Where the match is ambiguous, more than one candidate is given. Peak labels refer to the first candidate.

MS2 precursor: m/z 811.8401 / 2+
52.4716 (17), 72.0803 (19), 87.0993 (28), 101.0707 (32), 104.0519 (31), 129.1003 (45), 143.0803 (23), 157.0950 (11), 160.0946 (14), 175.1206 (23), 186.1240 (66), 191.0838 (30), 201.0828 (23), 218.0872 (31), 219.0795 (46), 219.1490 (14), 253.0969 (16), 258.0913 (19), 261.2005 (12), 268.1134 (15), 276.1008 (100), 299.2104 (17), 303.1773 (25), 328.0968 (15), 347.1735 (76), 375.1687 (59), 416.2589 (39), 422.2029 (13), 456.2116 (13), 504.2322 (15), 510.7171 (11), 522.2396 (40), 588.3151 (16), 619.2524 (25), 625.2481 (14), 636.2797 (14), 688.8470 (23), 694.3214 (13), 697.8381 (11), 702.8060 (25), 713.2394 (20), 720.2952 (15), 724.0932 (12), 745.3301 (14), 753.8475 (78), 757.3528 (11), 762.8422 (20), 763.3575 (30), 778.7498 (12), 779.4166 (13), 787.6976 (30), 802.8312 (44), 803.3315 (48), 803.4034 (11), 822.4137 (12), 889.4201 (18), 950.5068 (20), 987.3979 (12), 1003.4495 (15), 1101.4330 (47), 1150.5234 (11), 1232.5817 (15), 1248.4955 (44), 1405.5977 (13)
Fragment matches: {"175.1206": "y1 +R", "303.1773": "y2 +Q", "416.2589": "y3 +L", "588.3151": "y5 +GD", "987.3979": "y8 +TS(ph)M", "1101.4330": "y9 +N", "1248.4955": "y10 +F", "702.8060": "y12++ +GV", "219.0795": "b2 +SM", "276.1008": "b3 +G", "375.1687": "b4 +V", "522.2396": "b5 +F", "636.2797": "b6 +N", "889.4201": "y8-H3PO4", "1003.4495": "y9-H3PO4", "1150.5234": "y10-H3PO4", "258.0913": "b3-H2O", "504.2322": "b5-H2O", "619.2524": "b6-NH3", "720.2952": "b7-NH3", "191.0838": "a2", "347.1735": "a4", "762.8422": "p-H3PO4++", "802.8312": "p-H2O++", "803.3315": "p-NH3++", "72.0803": "V immonium", "101.0707": "Q immonium", "104.0519": "M immonium"}
Shortlist: {"SMGVFNTS(ph)MGDLQR": "90%", "SMGVFNT(ph)SMGDLQR": "10%"}
The doubt is over which residue is modified.
Observed mass: 1621.666 Da | Stretches of unproven order: S1-M2, T7-M9, G10-D11

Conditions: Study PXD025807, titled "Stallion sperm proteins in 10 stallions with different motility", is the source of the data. The analysed material came from Equus caballus. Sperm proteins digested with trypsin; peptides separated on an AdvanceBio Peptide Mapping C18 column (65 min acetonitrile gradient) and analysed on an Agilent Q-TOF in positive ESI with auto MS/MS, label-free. Experimental condition: material: spermatozoa; method: reversed-phase UHPLC, positive ESI, Q-TOF, auto MS/MS, label-free. Digestion: trypsin. Precursor fragmentation: CID.